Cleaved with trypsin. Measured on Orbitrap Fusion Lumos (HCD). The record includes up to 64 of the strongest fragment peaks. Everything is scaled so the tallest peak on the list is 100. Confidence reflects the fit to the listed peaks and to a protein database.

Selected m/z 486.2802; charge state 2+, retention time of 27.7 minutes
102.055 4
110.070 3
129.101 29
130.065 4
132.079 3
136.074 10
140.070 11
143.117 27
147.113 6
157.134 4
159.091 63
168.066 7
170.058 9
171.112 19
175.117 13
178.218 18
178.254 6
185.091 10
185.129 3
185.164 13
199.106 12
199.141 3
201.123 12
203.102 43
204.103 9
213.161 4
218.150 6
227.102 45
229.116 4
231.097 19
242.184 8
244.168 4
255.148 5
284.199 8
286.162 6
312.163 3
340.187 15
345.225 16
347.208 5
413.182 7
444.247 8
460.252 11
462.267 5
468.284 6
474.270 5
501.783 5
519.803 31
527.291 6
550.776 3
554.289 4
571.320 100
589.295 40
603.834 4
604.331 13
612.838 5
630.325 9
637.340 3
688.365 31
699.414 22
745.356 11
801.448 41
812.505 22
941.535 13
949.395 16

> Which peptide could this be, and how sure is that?
AVLVEDIGR - near certain, 99%

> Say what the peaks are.
- 175.117: y1
- 345.225: y3
- 460.252: y4
- 589.295: y5
- 688.365: y6
- 801.448: y7
- 171.112: b2
- 284.199: b3
- 143.117: a2
- 102.055: E immonium

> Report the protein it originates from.
Uncharacterized protein (I4F81_001935, A0ACC3BP12, Pyropia yezoensis), residues 449 to 457.

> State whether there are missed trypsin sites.
Missed sites: 0.

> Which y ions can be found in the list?
y1, y3, y4, y5, y6 and y7.